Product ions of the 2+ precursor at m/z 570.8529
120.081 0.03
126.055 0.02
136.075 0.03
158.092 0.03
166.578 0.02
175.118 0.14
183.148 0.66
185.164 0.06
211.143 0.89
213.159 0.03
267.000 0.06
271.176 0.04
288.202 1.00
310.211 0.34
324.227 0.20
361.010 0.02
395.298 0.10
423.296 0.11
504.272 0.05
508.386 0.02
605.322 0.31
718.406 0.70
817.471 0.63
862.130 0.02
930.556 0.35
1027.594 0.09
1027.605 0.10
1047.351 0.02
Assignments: none made
Leading candidate: no reliable match
Measured neutral mass: 1139.691 Da

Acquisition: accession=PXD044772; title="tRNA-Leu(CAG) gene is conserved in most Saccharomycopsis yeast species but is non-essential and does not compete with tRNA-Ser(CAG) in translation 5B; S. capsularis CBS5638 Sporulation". The specimen is from Saccharomycopsis capsularis. Conditions of this sample: strain: CBS5638; material: cells; treatment: sporulation; time: 24 days; medium: YM agar. The proteins had been digested by trypsin. The peptides were measured on Q Exactive. Processing: isotope clusters collapsed and converted to charge 1; other peaks left as measured.